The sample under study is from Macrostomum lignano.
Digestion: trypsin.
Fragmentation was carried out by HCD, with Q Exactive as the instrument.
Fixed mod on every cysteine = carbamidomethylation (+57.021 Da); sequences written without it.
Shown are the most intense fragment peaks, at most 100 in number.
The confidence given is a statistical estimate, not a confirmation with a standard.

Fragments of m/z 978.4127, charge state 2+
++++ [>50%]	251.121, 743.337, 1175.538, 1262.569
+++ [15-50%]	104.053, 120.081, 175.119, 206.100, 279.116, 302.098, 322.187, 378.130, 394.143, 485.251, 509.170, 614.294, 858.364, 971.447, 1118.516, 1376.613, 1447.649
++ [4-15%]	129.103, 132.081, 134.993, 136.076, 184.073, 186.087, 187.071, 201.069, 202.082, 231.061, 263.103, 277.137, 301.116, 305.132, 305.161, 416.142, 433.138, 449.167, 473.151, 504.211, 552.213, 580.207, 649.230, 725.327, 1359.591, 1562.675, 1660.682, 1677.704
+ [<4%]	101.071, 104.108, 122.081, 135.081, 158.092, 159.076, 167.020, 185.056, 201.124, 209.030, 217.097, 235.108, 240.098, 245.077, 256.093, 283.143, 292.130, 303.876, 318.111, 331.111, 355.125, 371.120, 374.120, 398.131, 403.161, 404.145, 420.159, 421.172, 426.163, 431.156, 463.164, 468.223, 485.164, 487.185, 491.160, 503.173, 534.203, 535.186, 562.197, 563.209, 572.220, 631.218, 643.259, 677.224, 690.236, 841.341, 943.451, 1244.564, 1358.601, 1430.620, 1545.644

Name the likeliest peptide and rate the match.
MFDDANSGFLDEEYFR (99%)

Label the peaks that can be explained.
a2 251.121; y9 1175.538; y10 1262.569; y5 743.337; imm(F) 120.081; y11 1376.613; y7 971.447; y6 858.364; imm(M) 104.053; internal FDD 378.130; y3 485.251; y1 175.119; b2 279.116; y4 614.294; y8 1118.516; y12 1447.649; internal DDA 302.098; y2 322.187; b4 509.170; b3 394.143; y14 1677.704; y13 1562.675; internal FDDA 449.167; y11-NH3 1359.591; internal DD 231.061; internal FD 263.103; internal NS-H2O 184.073; internal DDAN 416.142; b5 580.207; internal NS 202.082; internal DAN 301.116; y5-H2O 725.327; y2-NH3 305.161; y14-NH3 1660.682; imm(Y) 136.076; internal DA 187.071; a5 552.213; internal AN 186.087; internal DE 245.077; y10-H2O 1244.564; internal FD-CO 235.108; y3-NH3 468.223; y1-NH3 158.092; internal DEE 374.120; b4-H2O 491.160; b5-H2O 562.197; internal DA-CO 159.076; y11-H2O 1358.601; y12-NH3 1430.620; internal SGF 292.130; y13-NH3 1545.644; y6-NH3 841.341; b6-NH3 677.224

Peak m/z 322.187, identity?
At m/z 322.187: y2, corresponding to the last 2 residues (FR), charge 1+.

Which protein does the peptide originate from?
Uncharacterized protein (BOX15_Mlig010589g1, A0A267DI56), residues 107 to 122.

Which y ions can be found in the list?
y1, y2, y3, y4, y5, y6, y7, y8, y9, y10, y11, y12, y13 and y14.

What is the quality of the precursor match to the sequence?
Calculation gives m/z 978.4094, hence an error of +3.3 ppm.